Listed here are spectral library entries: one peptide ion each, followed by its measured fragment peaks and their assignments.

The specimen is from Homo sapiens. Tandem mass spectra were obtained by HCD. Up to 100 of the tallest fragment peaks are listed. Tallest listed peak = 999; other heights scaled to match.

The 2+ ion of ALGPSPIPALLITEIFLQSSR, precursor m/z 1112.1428
[282.18,999] internal IPA
[183.15,764]
[169.10,676]
[1587.91,675] y14
[224.10,404] internal GPS-H2O
[395.27,385] internal IPAL
[175.12,363] y1
[242.11,349] internal GPS
[167.08,328]
[211.14,319]
[185.09,300]
[1080.58,288] y9
[155.08,283]
[204.09,245]
[367.27,224]
[264.13,208]
[310.18,208]
[168.07,193]
[737.40,192] y6
[185.13,192] b2
[850.48,184] y7
[157.10,183]
[280.17,182]
[851.50,178]
[738.43,160]
[1193.65,156] y10
[1307.74,149] y11 iso1
[159.09,146]
[508.35,144] internal PALLI
[195.15,141]
[225.20,141]
[261.16,137]
[202.08,135]
[523.25,135]
[1306.74,134] y11
[158.09,130] y1-NH3
[242.15,130] b3
[505.28,129] b6-H2O
[212.10,128]
[339.20,127] b4
[424.25,126]
[410.17,125]
[321.16,124]
[157.13,120] a2
[238.12,119]
[408.22,117] b5-H2O
[201.12,116]
[426.23,116] b5
[186.08,114]
[349.18,114] y3
[199.18,113]
[337.19,112]
[169.13,110]
[452.25,110]
[226.12,109]
[298.17,90]
[311.17,72]
[477.24,72] y4
[181.10,70]
[227.18,69]
[197.13,69]
[382.17,68]
[295.14,68]
[326.17,68] internal ITE-H2O
[339.17,68] internal GPSP
[214.12,67]
[590.33,66] y5
[227.10,65]
[282.15,64]
[299.17,62]
[270.14,62]
[344.18,62] internal ITE
[720.43,61]
[1799.05,61]
[215.14,60]
[310.21,59]
[253.19,59]
[262.15,59] y2
[457.27,57] internal LITE
[1570.89,57] y14-NH3
[173.13,57]
[298.14,56]
[268.17,56] internal LGP
[223.14,55]
[367.23,54]
[365.18,54]
[197.09,53]
[607.35,53]
[266.15,52]
[254.15,51]
[183.11,51]
[213.09,51]
[365.22,50]
[473.23,50]
[233.16,50]
[1798.06,50] y16
[240.13,49]
[327.20,49]
[299.21,48]
[235.11,47]
Assignment confidence: 0.99

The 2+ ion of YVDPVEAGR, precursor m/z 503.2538
[628.34,999] y6
[235.14,999] a2
[136.08,768] imm(Y)
[743.37,430] y7
[314.67,185] y6^2
[263.14,179] b2
[282.18,156]
[303.18,154] y3
[432.22,143] y4
[378.17,113] b3
[175.12,108] y1
[272.17,104]
[360.22,99]
[531.29,91] y5
[169.13,65] internal PV-CO
[299.06,64]
[185.13,62]
[379.23,54]
[197.13,54] internal PV
[494.77,52]
[372.18,40] y7^2
[414.72,34]
[185.09,29] internal DP-CO
[369.22,28]
[120.08,27]
[136.09,26]
[173.09,26]
[842.43,26] y8
[190.12,25]
[232.14,22] y2
[129.10,21]
[201.12,21] internal VE-CO
[137.12,20]
[213.09,20] internal DP
[262.08,20]
[143.12,19]
[145.10,19]
[466.28,19]
[776.44,18]
[587.28,18]
[965.27,17]
[167.06,16]
[303.21,16]
[326.17,15] internal PVE
[185.17,15]
[611.32,15] y6-NH3
[158.09,15] y1-NH3
[155.13,15]
[217.14,15]
[725.37,15] y7-H2O
[159.09,14]
[294.04,14]
[195.08,14]
[415.19,14] y4-NH3
[213.16,13]
[388.13,13]
[286.15,12] y3-NH3
[239.11,12]
[229.12,12] internal VE
[147.04,11]
[219.11,10]
Assignment confidence: 0.99

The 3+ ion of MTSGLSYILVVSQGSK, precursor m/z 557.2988
[605.32,999] y6
[704.39,835] y7
[506.26,649] y5
[817.48,577] y8
[722.31,220] b7-H2O
[136.08,208] imm(Y)
[740.33,181] b7
[291.17,155] y3
[464.96,150]
[185.16,141] internal LV-CO
[853.41,131] b8
[835.40,124] b8-H2O
[490.23,110] b5
[419.22,108] y4
[160.08,107]
[120.08,98]
[402.20,95] y4-NH3
[591.21,93]
[205.10,91] a2
[213.16,86] internal LV
[233.09,79] b2
[129.10,77] y1-H2O
[925.44,76]
[559.25,74] b6-H2O
[171.15,67] internal VV-CO
[472.22,66] b5-H2O
[966.48,65] b9
[930.56,62] y9
[726.38,56]
[577.26,52] b6
[199.18,51] internal IL-CO
[401.21,48] y4-H2O
[147.11,47] y1
[609.23,47]
[948.48,46] b9-H2O
[637.31,46]
[216.10,45] internal SQ
[234.14,45] y2
[508.25,45]
[712.33,41] a7
[825.41,40]
[454.99,39]
[273.12,25] internal SQG
[364.19,25] internal LSY
[199.14,25] internal VV
[377.14,24] b4
[427.21,23]
[361.66,23]
[215.14,22]
[677.30,22]
[462.24,21] a5
[541.24,20]
[187.14,20]
[694.32,20]
[227.17,20] internal IL
[465.96,20]
[686.37,19]
[251.10,19] internal SY
[327.17,19]
[276.13,19]
[691.34,18]
[484.25,18]
[488.25,18] y5-H2O
[258.14,18] internal SGL
[319.16,18]
[483.75,17]
[453.21,17]
[273.15,17] y3-H2O
[939.50,17]
[183.15,16]
[603.32,16]
[346.18,16] internal LSY-H2O
[465.18,16]
[446.17,16]
[785.37,16]
[284.01,16]
[587.31,16] y6-H2O
[428.16,16]
[613.29,16]
[573.27,15]
[669.37,15]
[839.45,14]
[408.25,14]
[621.32,14]
[441.21,14]
[501.27,14]
[372.18,14]
[634.35,14]
[488.97,13]
[534.47,13]
[808.40,13]
[110.07,13]
[522.78,13]
[495.18,12]
[359.14,12] b4-H2O
[369.29,12]
[524.97,12]
[410.20,12]
[376.19,12]
[678.31,12]
Assignment confidence: 0.99